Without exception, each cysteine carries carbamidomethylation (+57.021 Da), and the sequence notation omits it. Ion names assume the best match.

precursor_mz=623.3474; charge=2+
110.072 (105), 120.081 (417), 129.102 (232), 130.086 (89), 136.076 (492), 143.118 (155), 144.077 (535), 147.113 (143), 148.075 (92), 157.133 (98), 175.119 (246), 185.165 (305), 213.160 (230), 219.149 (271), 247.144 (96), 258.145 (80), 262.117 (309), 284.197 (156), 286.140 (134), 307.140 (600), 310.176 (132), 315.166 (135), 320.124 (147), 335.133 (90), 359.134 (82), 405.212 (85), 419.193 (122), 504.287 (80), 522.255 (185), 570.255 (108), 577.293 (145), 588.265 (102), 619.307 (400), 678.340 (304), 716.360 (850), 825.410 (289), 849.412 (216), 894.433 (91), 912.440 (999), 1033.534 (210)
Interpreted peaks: y1 147.113 | y8 849.412 | y10 1033.534 | b2 213.160 | b3 284.197 | y1-H2O 129.102 | y1-NH3 130.086 | a2 185.165
Candidate sequences:
  IVAISCAGDVLK, probability 90%
PTMs: only the fixed ones
Chemical formula: C54H96N14O17S
Mass error: +0.3 ppm
Intensity explained: 17%
Measured neutral mass: 1244.680 Da

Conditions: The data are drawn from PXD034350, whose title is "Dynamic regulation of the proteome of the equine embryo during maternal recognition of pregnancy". Material from Equus caballus was analysed. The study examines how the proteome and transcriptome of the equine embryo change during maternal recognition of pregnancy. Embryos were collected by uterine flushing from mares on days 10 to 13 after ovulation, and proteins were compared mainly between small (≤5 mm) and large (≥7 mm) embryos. Experimental condition: material: embryo (conceptus). The digestion used trypsin. Instrument: Q Exactive HF; fragmentation: HCD.